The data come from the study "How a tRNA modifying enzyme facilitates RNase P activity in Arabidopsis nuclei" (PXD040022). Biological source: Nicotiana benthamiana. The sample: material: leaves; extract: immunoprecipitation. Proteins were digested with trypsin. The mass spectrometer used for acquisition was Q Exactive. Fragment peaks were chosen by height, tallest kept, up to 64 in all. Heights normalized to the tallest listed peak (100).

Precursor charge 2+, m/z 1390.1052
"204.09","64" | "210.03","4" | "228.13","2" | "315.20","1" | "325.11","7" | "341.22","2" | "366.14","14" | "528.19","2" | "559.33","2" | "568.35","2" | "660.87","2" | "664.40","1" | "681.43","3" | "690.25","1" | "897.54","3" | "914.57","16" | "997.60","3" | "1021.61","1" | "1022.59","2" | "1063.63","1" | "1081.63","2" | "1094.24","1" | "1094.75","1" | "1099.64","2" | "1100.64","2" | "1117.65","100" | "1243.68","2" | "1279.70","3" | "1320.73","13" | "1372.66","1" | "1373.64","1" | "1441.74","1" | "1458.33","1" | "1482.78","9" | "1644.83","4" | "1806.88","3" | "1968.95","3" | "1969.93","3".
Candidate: INILN[+1864.6342]LSK
Reliability: 90%
Not ruled out: none
Modifications: an N-glycan of composition HexNAc2Hex9 on N5
Chemical formula: C111H191N13O67
Precursor error: +0.7 ppm
Bond coverage: 4 of 7
Measured neutral mass: 2778.196 Da
Peak identities:
"204.09","64" "HexNAc oxonium" | "210.03","4" "?" | "228.13","2" "b2" | "315.20","1" "?" | "325.11","7" "?" | "341.22","2" "b3" | "366.14","14" "HexHexNAc oxonium" | "528.19","2" "Hex2HexNAc oxonium" | "559.33","2" "Y1++" | "568.35","2" "b5" | "660.87","2" "Y2++" | "664.40","1" "b6-NH3" | "681.43","3" "b6" | "690.25","1" "?" | "897.54","3" "?" | "914.57","16" "Y0" | "997.60","3" "?" | "1021.61","1" "?" | "1022.59","2" "?" | "1063.63","1" "?" | "1081.63","2" "?" | "1094.24","1" "?" | "1094.75","1" "?" | "1099.64","2" "?" | "1100.64","2" "?" | "1117.65","100" "Y1" | "1243.68","2" "?" | "1279.70","3" "?" | "1320.73","13" "Y2" | "1372.66","1" "?" | "1373.64","1" "?" | "1441.74","1" "?" | "1458.33","1" "?" | "1482.78","9" "Y3" | "1644.83","4" "Y4" | "1806.88","3" "Y5" | "1968.95","3" "?" | "1969.93","3" "?".